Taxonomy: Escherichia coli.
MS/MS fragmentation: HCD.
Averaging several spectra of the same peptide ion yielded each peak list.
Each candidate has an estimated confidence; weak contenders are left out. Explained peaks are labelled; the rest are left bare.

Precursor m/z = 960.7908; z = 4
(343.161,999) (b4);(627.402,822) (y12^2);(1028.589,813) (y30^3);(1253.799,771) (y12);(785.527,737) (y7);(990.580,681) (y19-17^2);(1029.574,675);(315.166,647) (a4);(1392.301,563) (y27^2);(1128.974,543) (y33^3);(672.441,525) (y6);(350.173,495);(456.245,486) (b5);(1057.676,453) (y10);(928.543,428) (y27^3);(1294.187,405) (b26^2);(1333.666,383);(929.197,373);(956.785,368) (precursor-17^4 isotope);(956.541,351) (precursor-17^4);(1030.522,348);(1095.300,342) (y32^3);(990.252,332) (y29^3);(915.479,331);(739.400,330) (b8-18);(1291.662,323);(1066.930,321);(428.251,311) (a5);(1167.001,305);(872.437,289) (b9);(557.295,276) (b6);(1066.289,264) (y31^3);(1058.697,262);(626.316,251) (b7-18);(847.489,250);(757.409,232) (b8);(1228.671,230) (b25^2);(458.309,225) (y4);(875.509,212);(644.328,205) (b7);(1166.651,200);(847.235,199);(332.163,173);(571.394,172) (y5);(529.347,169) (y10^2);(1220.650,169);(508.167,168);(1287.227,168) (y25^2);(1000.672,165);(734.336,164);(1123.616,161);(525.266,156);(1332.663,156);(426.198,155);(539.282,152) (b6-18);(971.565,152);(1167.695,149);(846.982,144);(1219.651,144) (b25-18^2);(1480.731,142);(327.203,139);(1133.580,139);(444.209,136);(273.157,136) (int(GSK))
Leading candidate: AGDVITSLN(+0.98)GKPISSFAALRAQVGTMPVGSKLTLGLLR [strong]
Monoisotopic mass: 3839.1343 Da